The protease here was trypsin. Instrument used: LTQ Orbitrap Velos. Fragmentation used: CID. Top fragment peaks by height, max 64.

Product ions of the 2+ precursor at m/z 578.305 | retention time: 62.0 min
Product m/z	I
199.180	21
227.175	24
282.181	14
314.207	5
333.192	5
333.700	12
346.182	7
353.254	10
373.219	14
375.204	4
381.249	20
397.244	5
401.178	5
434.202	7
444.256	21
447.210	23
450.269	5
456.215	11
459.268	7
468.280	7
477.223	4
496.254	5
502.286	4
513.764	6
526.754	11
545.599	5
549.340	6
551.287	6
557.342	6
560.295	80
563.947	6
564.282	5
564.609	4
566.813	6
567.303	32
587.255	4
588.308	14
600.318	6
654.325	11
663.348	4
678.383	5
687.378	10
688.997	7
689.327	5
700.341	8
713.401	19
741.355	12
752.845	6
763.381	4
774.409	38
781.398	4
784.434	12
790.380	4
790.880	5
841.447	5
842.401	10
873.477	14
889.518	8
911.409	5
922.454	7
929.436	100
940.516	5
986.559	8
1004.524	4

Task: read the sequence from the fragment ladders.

In neutral form, the 2+ precursor at m/z 578.305 has a mass of 1154.595 Da.

y-ion series, C-terminus onward, starting at 19.018 (water plus a proton):
y2 333.192: +314.174 = a gap (could be K + W, in either order)
y3 496.254: +163.062 = Y
y5 654.325: +158.071 = a gap (could be A + S, or G + T, in either order)
y6 741.355: +87.030 = S
y7 842.401: +101.046 = T
y8 929.436: +87.035 = S
The last y ion falls 226.17 short of MH+, which corresponds to tentatively L/I + L/I

b ladder (N-terminus first), start = proton (1.007):
b2 227.175: +226.168 = tentatively L/I + L/I
b3 314.207: +87.032 = S
b5 502.286: +188.079 = a gap (could be G + M, or S + T, in either order)

Combined: (226.168 Da)STS(158.071 Da)Y(314.174 Da). These steps give only the mass of each gap.

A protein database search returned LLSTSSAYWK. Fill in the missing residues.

226.168: LL, 226.168 by calculation
158.071: SA, 158.069 by calculation
314.174: WK, 314.174 by calculation
Peptide mass: 1154.597 Da (calculated).

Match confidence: 99%
Annotated peaks: y8 929.436; b2 227.175; a2 199.180; y6 741.355; y5 654.325; y8-H2O++ 456.215; y7 842.401; y2 333.192; b4-H2O 397.244; y3 496.254; b3 314.207; b5 502.286